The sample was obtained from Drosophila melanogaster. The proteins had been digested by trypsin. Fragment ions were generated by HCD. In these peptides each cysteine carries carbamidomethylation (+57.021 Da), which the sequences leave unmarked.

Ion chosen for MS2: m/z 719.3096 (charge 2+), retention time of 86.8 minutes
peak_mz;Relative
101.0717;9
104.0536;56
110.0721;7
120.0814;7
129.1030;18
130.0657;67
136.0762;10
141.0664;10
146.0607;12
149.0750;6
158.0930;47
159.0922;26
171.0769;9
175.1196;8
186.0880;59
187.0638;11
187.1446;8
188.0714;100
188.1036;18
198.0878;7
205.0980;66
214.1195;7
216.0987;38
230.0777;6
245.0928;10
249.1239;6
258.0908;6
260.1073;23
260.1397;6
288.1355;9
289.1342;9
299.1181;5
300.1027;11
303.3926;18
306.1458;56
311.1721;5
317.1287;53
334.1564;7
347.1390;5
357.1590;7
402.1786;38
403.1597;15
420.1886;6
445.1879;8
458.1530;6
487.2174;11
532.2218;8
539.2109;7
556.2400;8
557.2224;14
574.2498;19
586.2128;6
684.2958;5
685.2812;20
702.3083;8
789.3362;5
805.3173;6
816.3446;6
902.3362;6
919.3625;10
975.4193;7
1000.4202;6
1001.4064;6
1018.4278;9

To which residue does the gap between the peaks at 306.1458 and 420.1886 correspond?
Measured gap 114.0428 versus residue mass 114.0429: a match to asparagine (N).

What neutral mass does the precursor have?
The neutral mass is 1436.605 Da, from (m/z − 1.00728) × 2.

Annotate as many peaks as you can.
- y1, 205.0980
- y2, 306.1458
- y3, 420.1886
- b2, 186.0880
- b3, 317.1287
- b4, 445.1879
- b5, 532.2218
- b8, 805.3173
- b9, 919.3625
- b10, 1018.4278
- y2-H2O, 288.1355
- y3-H2O, 402.1786
- y3-NH3, 403.1597
- y9-H2O, 975.4193
- b3-H2O, 299.1181
- b3-NH3, 300.1027
- b9-NH3, 902.3362
- b10-H2O, 1000.4202
- b10-NH3, 1001.4064
- a2, 158.0930
- a3, 289.1342
- int QS-CO, 188.1036
- int QS-H2O, 198.0878
- int NV, 214.1195
- int QS, 216.0987
- int DN, 230.0777
- int MQ, 260.1073
- int MQS, 347.1390
- imm. Q, 101.0717
- imm. M, 104.0536
- imm. W, 159.0922

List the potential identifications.
* NAMQSGTDNVNTW [99%]